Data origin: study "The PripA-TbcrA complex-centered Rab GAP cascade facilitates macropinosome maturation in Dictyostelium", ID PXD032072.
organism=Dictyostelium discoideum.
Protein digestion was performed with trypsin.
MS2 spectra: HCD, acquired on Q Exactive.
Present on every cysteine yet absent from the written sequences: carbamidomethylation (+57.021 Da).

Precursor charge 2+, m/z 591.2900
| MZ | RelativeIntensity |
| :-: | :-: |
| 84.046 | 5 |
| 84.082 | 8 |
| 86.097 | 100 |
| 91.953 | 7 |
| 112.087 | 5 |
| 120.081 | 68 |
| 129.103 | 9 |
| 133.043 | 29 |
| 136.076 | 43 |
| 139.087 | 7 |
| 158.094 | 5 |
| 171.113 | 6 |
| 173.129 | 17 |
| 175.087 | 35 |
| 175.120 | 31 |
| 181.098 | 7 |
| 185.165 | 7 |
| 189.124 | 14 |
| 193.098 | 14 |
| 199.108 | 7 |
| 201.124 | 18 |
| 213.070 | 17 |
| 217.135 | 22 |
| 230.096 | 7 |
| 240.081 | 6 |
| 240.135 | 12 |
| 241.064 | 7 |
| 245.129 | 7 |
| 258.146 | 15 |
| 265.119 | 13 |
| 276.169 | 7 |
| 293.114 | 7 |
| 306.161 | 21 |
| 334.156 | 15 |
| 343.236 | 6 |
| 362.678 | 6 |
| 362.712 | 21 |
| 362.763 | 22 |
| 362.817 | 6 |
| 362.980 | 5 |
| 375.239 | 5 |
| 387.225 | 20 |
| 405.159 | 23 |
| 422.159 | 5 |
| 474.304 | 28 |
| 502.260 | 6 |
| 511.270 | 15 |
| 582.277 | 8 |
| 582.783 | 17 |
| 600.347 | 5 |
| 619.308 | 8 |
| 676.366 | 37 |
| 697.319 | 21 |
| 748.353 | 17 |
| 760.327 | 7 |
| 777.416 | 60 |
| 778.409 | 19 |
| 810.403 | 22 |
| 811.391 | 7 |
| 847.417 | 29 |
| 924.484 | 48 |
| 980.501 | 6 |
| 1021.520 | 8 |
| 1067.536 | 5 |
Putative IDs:
* CPFTSDVSIR, 0.99
Modified residues: only the fixed ones | Chemical formula: C50H80N14O17S | Calculated monoisotopic mass: 1180.5547 Da | Precursor mass error: +9.1 ppm | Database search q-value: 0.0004 | Protein match: Small ribosomal subunit protein uS17 (rps11, Q54S90) | Taxon: Dictyostelium discoideum
Peaks accounted for:
175.12,y1
375.24,y3
474.30,y4
676.37,y6
777.42,y7
924.48,y8
1021.52,y9
511.27,y9²⁺
405.16,b3
158.09,y1-NH3
502.26,y9-H2O²⁺
240.08,b2-H2O
133.04,a1
230.10,a2
582.28,p-H2O²⁺
173.13,internal-SI-CO
201.12,internal-SI
217.14,internal-PF-CO
245.13,internal-PF
86.10,immonium L/I
112.09,immonium R-NH3
120.08,immonium F